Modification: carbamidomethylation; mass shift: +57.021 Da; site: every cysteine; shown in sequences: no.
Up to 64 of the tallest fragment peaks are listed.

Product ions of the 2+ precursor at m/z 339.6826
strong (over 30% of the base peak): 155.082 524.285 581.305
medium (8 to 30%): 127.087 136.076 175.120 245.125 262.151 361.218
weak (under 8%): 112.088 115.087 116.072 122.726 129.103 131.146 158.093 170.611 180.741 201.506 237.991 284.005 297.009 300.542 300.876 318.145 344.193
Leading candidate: PGYVSR [99%]
Formula: C30H47N9O9
Error: +1.4 ppm
Intensity explained: 92%
Bonds covered: 5 of 5
Measured neutral mass: 677.351 Da
Ions assigned:
y1	175.120
y2	262.151
y3	361.218
y4	524.285
y5	581.305
b2	155.082
b3	318.145
y1-NH3	158.093
y2-NH3	245.125
y3-NH3	344.193
a2	127.087
imm(R-NH3)	112.088
imm(Y)	136.076

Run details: organism=Homo sapiens. The peptides result from digestion with trypsin. Fragmented using HCD.